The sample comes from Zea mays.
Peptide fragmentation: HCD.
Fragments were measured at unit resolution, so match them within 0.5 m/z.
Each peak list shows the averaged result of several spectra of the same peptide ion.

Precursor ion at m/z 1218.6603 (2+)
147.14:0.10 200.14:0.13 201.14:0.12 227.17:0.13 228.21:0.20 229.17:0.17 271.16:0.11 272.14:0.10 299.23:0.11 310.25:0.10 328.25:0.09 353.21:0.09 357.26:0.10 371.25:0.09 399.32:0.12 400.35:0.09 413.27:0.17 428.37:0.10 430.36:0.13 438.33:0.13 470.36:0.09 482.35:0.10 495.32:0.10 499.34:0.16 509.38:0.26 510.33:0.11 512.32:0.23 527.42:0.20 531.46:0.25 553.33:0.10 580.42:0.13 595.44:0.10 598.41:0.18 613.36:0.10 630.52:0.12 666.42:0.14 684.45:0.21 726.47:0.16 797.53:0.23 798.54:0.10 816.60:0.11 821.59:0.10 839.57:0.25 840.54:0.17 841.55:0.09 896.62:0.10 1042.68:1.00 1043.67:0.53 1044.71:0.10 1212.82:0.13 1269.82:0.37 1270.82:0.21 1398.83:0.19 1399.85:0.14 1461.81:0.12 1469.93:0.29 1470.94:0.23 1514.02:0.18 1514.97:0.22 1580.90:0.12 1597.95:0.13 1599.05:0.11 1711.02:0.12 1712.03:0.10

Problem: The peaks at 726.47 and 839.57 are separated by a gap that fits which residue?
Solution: The difference is 113.10, which corresponds to leucine or isoleucine (L/I), residue mass 113.08.

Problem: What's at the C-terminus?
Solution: Lysine, i.e. K.

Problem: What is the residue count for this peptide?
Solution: 23 amino acid residues.

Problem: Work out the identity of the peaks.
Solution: 147.14 (y1), 430.36 (y4), 531.46 (y5), 630.52 (y6), 816.60 (y7), 1042.68 (y9), 1212.82 (y11), 1269.82 (y12), 1398.83 (y13), 1469.93 (y14), 1597.95 (y15), 1711.02 (y16), 229.17 (b2), 328.25 (b3), 527.42 (b5), 598.41 (b6), 726.47 (b7), 839.57 (b8), 228.21 (y2-H2O), 413.27 (y4-NH3), 1580.90 (y15-NH3), 310.25 (b3-H2O), 438.33 (b4-H2O), 509.38 (b5-H2O), 580.42 (b6-H2O), 821.59 (b8-H2O), 428.37 (a4), 499.34 (a5), 840.54 (b8 isotope), 1043.67 (y9 isotope), 1270.82 (y12 isotope), 1399.85 (y13 isotope), 1470.94 (y14 isotope), 1599.05 (y15 isotope), 1712.03 (y16 isotope)

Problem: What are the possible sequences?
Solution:
#1 EVVQAAQLQAEGGIPEWVTAIVK (confidence 0.99)

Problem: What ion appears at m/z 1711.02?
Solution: m/z 1711.02 is due to y16, that is, the last 16 residues (LQAEGGIPEWVTAIVK), charge 1+.